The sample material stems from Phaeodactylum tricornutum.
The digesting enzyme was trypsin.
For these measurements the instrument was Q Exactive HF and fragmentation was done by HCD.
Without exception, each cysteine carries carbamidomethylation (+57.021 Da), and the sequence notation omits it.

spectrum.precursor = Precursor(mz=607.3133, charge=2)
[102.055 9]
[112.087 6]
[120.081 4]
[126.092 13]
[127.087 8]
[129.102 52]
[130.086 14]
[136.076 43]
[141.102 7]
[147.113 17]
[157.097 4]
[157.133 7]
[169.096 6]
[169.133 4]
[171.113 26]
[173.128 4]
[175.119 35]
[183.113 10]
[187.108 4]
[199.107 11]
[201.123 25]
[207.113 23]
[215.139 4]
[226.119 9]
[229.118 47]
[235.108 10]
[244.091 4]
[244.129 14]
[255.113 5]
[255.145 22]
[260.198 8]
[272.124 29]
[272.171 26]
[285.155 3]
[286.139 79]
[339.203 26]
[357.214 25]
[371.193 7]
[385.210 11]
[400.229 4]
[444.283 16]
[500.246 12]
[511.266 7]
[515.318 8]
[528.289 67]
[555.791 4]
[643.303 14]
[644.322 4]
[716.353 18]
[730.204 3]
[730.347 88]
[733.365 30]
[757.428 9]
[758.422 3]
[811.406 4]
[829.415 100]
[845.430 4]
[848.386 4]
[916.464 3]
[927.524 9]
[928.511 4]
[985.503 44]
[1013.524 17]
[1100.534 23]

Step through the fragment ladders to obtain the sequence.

With m/z 607.3133 and charge 2+, the precursor has a neutral mass of 1212.612 Da.

y-ion series, C-terminus onward, starting at 19.018 (water plus a proton):
y1 175.119: +156.101 = R
y2 272.171: +97.052 = P
y3 400.229: +128.058 = Q
y4 528.289: +128.060 = Q
y6 730.347: +202.058 = perhaps A + M, or D + S (order unknown)
y7 829.415: +99.068 = V
y(n) 985.503: +156.088 = perhaps R, or G + V (order unknown)
y(n) 1100.534: +115.031 = D
Gap between the last y ion and the whole peptide (MH+): 113.09 = L/I

b ions in order from the N-terminus, measured from a proton (1.007):
b2 229.118: +228.111 = perhaps D + L/I, or E + V, or M + P (order unknown)
b3 286.139: +57.021 = G
b4 385.210: +99.071 = V

Result: LDGVV<202.058>QQPR, incomplete where a mass is shown. Leu and Ile weigh the same, so both are written L.

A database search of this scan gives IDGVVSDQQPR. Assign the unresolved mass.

202.058 = SD (calculated 202.059)
Its calculated mass is 1212.610 Da, and the precursor gives 1212.612.

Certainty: 0.99
Peak labels: 829.415 [y7] | 730.347 [y6] | 286.139 [b3] | 528.289 [y4] | 129.102 [internal GV-CO] | 229.118 [b2] | 985.503 [y9] | 175.119 [y1] | 272.124 [internal DGV] | 272.171 [y2] | 201.123 [a2] | 357.214 [a4] | 1100.534 [y10] | 255.145 [y2-NH3] | 385.210 [b4] | 226.119 [internal QP] | 511.266 [y4-NH3] | 371.193 [internal DGVV] | 169.096 [internal VS-H2O] | 112.087 [imm R-NH3] | 400.229 [y3] | 157.097 [internal GV] | 811.406 [y7-H2O] | 244.091 [internal DQ] | 187.108 [internal VS]